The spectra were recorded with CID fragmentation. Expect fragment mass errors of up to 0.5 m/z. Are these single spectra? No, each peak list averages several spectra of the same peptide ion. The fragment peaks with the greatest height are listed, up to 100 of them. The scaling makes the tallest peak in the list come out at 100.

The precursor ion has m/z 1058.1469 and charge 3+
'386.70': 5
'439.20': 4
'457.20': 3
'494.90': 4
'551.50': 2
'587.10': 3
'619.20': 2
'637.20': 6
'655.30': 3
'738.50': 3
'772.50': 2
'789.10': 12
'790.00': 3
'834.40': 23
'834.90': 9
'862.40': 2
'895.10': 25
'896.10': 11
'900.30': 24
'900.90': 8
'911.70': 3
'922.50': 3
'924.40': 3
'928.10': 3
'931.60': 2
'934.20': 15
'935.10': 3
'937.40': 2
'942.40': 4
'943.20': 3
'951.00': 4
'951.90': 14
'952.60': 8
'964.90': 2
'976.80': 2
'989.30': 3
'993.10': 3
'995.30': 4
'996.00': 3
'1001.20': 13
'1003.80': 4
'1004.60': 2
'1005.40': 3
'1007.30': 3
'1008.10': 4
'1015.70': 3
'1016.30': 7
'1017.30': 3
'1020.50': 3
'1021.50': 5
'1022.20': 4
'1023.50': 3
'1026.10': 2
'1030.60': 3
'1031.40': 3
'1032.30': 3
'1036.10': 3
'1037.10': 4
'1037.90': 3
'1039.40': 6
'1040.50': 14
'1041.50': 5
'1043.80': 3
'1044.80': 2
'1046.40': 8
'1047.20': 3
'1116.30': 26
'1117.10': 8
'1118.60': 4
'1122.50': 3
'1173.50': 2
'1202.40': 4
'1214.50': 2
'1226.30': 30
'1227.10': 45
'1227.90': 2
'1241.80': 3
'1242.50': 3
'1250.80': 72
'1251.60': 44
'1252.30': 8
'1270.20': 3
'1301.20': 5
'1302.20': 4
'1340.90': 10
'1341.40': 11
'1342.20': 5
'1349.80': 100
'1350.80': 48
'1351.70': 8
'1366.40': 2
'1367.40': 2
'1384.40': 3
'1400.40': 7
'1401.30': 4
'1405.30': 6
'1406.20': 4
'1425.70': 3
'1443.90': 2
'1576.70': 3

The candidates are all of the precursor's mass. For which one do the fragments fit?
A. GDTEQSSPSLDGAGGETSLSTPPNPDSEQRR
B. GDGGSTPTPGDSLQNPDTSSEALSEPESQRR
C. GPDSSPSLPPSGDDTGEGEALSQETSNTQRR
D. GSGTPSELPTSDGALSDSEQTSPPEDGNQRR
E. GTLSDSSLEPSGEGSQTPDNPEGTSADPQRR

It is B, GDGGSTPTPGDSLQNPDTSSEALSEPESQRR. How many b and y ions does each candidate match? 5 for A, 22 for B, 6 for C, 2 for D and 4 for E.

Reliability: very strong
What each peak is: [(772.50, "y6"), (1576.70, "y14"), (789.10, "y14++"), (895.10, "y16++ +PD"), (951.90, "y17++ +N"), (1116.30, "y20++ +SLQ"), (1173.50, "y21++ +D"), (1250.80, "y23++ +PG"), (834.40, "y23+++"), (1301.20, "y24++ +T"), (1349.80, "y25++ +P"), (900.30, "y25+++"), (934.20, "y26+++ +T"), (942.40, "b11"), (1340.90, "y25-H2O++"), (457.20, "b6-H2O"), (655.30, "b8-H2O"), (924.40, "b11-H2O"), (1001.20, "b21++ or y29+++")]